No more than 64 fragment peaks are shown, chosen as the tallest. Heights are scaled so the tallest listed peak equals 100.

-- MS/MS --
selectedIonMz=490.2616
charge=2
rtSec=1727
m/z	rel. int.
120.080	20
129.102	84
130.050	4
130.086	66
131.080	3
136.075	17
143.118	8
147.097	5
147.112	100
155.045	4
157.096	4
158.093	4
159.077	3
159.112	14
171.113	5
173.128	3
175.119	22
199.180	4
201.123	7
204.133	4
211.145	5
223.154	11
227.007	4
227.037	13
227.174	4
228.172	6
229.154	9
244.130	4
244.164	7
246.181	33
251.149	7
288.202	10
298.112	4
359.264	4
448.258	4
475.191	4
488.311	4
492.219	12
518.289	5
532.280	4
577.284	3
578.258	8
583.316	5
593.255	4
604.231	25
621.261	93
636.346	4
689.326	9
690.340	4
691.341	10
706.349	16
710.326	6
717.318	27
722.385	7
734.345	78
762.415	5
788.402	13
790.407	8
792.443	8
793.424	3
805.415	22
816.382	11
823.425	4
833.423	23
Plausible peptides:
#1 KESM(+15.99)ELVK | high, 98%
Modified residues: oxidation on M4; Molecular formula: C41H74N10O15S; Bonds covered: 5 of 7; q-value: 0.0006; From protein: Leukemia inhibitory factor receptor (LIFR, P42702); Location: 179-186; Protein's organism: Homo sapiens; Precursor neutral mass: 978.509 Da
Peak labels:
m/z 129.102: y1-H2O
m/z 130.086: y1-NH3
m/z 147.112: y1
m/z 228.172: y2-H2O
m/z 229.154: y2-NH3
m/z 246.181: y2
m/z 359.264: y3
m/z 475.191: b4-NH3
m/z 488.311: y4
m/z 492.219: b4
m/z 604.231: b5-NH3
m/z 621.261: b5
m/z 706.349: a6
m/z 717.318: b6-NH3
m/z 722.385: y6
m/z 734.345: b6
m/z 805.415: a7
m/z 816.382: b7-NH3
m/z 833.423: b7

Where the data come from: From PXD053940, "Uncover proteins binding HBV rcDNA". Organism of origin: Homo sapiens. Sample conditions: strain: HepG2-NTCP-K7; material: cell extract; time: 5 min; extract: streptavidin bead pull-down, urea elution. The digest was prepared with trypsin. The peptide ions were fragmented by HCD; the mass spectrometer was Orbitrap Exploris 480.